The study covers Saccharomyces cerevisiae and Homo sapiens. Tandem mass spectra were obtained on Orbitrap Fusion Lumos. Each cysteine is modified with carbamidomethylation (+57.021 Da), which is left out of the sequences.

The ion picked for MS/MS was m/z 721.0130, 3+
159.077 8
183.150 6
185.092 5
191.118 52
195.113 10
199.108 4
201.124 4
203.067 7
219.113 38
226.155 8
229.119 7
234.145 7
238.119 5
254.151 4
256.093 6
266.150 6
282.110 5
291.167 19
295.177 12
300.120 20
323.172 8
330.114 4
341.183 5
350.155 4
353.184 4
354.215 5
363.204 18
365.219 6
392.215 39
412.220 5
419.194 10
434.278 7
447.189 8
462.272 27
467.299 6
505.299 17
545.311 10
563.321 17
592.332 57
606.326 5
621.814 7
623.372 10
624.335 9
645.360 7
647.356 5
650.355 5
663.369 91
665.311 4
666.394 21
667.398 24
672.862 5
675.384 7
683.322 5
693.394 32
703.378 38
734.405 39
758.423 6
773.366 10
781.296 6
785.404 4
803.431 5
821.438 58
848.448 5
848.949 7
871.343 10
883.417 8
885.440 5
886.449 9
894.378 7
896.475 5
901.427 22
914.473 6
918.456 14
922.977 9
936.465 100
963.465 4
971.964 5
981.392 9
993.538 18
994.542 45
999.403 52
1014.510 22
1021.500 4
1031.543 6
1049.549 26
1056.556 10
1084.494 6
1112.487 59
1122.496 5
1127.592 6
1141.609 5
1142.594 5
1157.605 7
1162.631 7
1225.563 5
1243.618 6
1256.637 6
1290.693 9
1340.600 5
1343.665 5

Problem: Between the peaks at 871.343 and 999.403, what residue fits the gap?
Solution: A residue mass of 128.059, that of glutamine (Q), matches the observed gap of 128.060.

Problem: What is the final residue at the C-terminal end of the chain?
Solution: The residue is lysine (K).

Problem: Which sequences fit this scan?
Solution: AFMES(ph)PKQILDSAASLTGSK (0.99)

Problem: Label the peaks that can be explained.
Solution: 234.15 = y2, 291.17 = y3, 392.22 = y4, 505.30 = y5, 592.33 = y6, 663.37 = y7, 734.41 = y8, 821.44 = y9, 936.47 = y10, 1049.55 = y11, 1162.63 = y12, 1290.69 = y13, 758.42 = y15++, 971.96 = y18++, 219.11 = b2, 350.16 = b3, 871.34 = b7, 999.40 = b8, 1112.49 = b9, 1225.56 = b10, 1340.60 = b11, 645.36 = y7-H2O, 803.43 = y9-H2O, 918.46 = y10-H2O, 1031.54 = y11-H2O, 922.98 = y18-H3PO4++, 773.37 = b7-H3PO4, 901.43 = b8-H3PO4, 981.39 = b8-H2O, 1014.51 = b9-H3PO4, 1127.59 = b10-H3PO4, 621.81 = b11-H3PO4++, 191.12 = a2, 1084.49 = a9, 159.08 = int. SA, 201.12 = int. SL, 203.07 = int. DS, 226.16 = int. PK, 229.12 = int. LD, 354.22 = int. PKQ, 467.30 = int. PKQI

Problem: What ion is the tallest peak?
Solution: m/z 936.465 = y10; the last 10 residues (DSAASLTGSK), charge 1+.

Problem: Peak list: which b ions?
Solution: b2, b3, b7, b8, b9, b10 and b11.

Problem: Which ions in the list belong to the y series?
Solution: y2, y3, y4, y5, y6, y7, y8, y9, y10, y11, y12, y13, y15 and y18.